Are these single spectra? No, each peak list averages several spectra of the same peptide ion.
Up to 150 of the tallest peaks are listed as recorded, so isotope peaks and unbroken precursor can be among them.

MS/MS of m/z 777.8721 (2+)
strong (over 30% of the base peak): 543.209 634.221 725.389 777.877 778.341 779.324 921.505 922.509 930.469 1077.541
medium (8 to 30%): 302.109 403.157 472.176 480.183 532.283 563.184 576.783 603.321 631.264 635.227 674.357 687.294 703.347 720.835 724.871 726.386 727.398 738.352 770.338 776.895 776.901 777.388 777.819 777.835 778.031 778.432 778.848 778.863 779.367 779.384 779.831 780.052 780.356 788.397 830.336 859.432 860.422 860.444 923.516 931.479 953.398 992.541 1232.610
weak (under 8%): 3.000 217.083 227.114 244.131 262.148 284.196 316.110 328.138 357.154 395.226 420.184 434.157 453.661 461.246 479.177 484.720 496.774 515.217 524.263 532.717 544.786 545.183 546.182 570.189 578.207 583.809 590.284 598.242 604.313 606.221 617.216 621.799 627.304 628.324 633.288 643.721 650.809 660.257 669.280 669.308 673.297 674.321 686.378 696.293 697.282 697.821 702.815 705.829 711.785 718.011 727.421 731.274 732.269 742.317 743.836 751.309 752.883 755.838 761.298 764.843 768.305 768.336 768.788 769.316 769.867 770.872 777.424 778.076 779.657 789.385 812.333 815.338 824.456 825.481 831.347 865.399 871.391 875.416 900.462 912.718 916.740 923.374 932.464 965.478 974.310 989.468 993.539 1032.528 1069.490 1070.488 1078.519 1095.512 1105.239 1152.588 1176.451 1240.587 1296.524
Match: DWTC[+57.0215]APVPPAVADR 0.99
PTMs: carbamidomethylation on C4
Bonds covered: 7 of 13
Identified fragments: 302.109 = b2 | 403.157 = b3 | 461.246 = y9²⁺ | 496.774 = y10²⁺ | 545.183 = b4-H2O | 563.184 = b4 | 576.783 = y11²⁺ | 606.221 = a5 | 627.304 = y12²⁺ | 628.324 = y6 | 634.221 = b5 | 635.227 = b5 M+1 | 725.389 = y7 | 726.386 = y7 M+1 | 727.398 = y7 M+2 | 731.274 = b6 | 732.269 = b6 M+1 | 812.333 = b7-H2O | 824.456 = y8 | 830.336 = b7 | 831.347 = b7 M+1 | 921.505 = y9 | 922.509 = y9 M+1 | 923.516 = y9 M+2 | 992.541 = y10 | 993.539 = y10 M+1 | 1152.588 = y11

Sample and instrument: In terms of species, the sample is from Zea mays. Fragmentation technique: CID.